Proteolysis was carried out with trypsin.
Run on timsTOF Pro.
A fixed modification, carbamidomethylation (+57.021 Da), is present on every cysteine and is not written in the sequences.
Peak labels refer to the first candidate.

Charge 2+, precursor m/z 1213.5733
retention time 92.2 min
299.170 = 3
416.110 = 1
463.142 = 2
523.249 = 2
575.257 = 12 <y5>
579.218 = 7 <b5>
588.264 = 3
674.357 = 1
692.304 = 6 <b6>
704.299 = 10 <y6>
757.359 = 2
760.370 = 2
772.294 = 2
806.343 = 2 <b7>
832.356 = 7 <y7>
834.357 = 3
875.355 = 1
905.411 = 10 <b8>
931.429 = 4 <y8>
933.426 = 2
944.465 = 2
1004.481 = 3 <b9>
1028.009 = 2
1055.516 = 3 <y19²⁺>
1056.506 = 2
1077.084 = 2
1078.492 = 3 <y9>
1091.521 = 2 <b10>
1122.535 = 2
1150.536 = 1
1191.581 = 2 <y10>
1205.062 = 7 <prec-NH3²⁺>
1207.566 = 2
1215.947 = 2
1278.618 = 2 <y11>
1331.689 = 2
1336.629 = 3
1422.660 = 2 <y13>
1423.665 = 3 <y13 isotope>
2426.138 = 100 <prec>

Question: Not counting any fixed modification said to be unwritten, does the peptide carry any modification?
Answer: No reportable modification.

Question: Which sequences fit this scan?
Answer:
- ANMFDINVVSGSIFVQEPGMDR [near certain, 99%]

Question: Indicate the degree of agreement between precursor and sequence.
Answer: Calculated m/z 1213.5776 implies an error of -3.5 ppm.

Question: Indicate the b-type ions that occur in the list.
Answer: b5, b6, b7, b8, b9 and b10.

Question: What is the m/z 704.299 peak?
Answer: That peak, m/z 704.299, is y6: the last 6 residues (EPGMDR), charge 1+.